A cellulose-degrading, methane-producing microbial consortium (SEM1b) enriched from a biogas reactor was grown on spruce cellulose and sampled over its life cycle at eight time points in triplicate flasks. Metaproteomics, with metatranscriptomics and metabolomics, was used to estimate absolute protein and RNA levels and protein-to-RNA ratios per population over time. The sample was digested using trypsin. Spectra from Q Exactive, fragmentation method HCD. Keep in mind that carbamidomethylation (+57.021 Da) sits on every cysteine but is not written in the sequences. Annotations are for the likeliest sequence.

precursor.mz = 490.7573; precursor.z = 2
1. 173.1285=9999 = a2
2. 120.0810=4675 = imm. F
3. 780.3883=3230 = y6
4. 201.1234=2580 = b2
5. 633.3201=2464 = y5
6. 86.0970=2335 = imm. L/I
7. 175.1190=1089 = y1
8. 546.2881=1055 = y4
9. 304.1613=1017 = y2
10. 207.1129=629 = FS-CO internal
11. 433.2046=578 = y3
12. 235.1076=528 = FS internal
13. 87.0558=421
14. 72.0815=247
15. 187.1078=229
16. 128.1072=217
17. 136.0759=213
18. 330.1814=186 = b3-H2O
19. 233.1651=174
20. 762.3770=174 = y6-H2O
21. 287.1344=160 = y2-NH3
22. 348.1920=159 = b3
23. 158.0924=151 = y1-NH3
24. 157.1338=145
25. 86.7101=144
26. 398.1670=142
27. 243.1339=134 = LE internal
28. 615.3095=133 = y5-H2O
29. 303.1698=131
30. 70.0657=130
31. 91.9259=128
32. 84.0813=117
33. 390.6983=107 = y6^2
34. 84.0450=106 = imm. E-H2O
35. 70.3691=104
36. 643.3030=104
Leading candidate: SLFSLEER
Match confidence: very strong
Elemental formula: C43H69N11O15
Precursor error: +2.6 ppm
Matched intensity: 92%
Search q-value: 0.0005
Protein: Phosphopantetheine adenylyltransferase (coaD, B5Y7V9)
Species: Coprothermobacter proteolyticus
Measured neutral mass: 979.500 Da